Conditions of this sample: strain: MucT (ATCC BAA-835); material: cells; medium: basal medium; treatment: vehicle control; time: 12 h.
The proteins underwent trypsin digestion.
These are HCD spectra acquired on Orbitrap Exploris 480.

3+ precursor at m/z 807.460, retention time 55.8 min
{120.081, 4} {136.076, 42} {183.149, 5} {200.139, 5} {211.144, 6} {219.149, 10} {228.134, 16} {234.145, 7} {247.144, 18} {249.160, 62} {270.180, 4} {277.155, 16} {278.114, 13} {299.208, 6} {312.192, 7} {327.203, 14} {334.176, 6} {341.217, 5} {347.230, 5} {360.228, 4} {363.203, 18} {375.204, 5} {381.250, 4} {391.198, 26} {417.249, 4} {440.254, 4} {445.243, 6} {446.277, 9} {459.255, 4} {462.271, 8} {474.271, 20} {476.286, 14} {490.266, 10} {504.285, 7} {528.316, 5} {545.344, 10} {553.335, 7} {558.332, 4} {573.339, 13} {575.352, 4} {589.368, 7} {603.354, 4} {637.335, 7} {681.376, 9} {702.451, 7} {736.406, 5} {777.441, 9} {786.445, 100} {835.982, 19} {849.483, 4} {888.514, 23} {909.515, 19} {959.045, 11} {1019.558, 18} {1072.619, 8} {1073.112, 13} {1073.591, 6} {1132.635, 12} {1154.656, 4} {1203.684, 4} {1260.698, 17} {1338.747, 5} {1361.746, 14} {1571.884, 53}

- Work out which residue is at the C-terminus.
  Lysine, symbol K.

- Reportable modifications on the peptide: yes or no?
  No, nothing to report.

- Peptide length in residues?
  23 amino acid residues.

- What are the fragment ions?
  y2 +SK (234.145) | y3 +L (347.230) | y5 +NK (589.368) | y6 +I (702.451) | y8 +GE (888.514) | y9 +M (1019.558) | y10 +L (1132.635) | y11 +A (1203.684) | y12 +G (1260.698) | y13 +T (1361.746) | y13 2+ (681.376) | y15 +PL (1571.884) | y15 2+ (786.445) | y16 2+ +V (835.982) | y17 2+ +F (909.515) | y18 2+ +V (959.045) | y21 2+ +GGL (1072.619) | b2 +IY (277.155) | b3 +G (334.176) | b4 +G (391.198) | b5 +L (504.285) | b6 +V (603.354) | b8 +FV (849.483) | y15-H2O 2+ (777.441) | a2 (249.160) | a4 (363.203) | a5 (476.286) | a6 (575.352) | int PL-CO (183.149) | int IN-CO (200.139) | int PL (211.144) | int VF-CO (219.149) | int IN (228.134) | int VF (247.144) | int GLV (270.180) | int YGG (278.114) | int PLT (312.192) | int GGLV (327.203) | int LVF (360.228) | int GLVF (417.249) | int PLTGA (440.254) | int PLTGAL (553.335) | Imm-F (120.081) | Imm-Y (136.076) | y21 2+ M+1 (1073.112)

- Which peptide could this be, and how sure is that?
  IYGGLVFVPLTGALMGEINKLSK (99%)

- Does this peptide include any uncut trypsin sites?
  1, C-terminal to K20.

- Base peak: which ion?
  The peak at m/z 786.445 is assigned to y15 2+, which represents the last 15 residues (PLTGALMGEINKLSK), charge 2+.

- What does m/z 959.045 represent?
  m/z 959.045 is identified as y18 2+, representing the last 18 residues (VFVPLTGALMGEINKLSK), charge 2+.